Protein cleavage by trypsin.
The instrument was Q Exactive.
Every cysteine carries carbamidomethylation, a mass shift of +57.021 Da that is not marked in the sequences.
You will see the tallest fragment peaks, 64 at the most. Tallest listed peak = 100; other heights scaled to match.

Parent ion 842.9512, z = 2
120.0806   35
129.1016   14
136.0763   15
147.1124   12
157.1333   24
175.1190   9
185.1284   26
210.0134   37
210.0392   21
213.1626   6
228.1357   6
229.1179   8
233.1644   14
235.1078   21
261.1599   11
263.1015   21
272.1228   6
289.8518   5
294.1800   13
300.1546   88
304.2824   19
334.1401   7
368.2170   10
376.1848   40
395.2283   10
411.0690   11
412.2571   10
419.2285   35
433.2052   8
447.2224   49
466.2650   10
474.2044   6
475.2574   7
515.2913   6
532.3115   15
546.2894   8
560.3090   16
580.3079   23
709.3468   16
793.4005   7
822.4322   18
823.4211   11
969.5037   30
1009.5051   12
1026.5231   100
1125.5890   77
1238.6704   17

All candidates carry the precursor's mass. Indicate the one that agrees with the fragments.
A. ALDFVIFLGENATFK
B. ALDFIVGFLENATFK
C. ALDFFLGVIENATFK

The answer is ALDFIVGFLENATFK, option B. Matched b and y ions per candidate: 12 for A, 15 for B and 11 for C.

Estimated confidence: near certain, 99%
Marked peaks:
1026.5231,y9
300.1546,b3
1125.5890,y10
447.2224,b4
376.1848,internal-LDF
120.0806,immonium F
419.2285,a4
969.5037,y8
185.1284,b2
157.1333,a2
580.3079,y5
263.1015,internal-DF
235.1078,internal-DF-CO
822.4322,y7
1238.6704,y11
560.3090,b5
709.3468,y6
532.3115,a5
129.1016,y1-H2O
233.1644,internal-FI-CO
294.1800,y2
147.1124,y1
1009.5051,y9-NH3
261.1599,internal-FI
395.2283,y3
466.2650,y4
229.1179,internal-LD
475.2574,internal-DFIV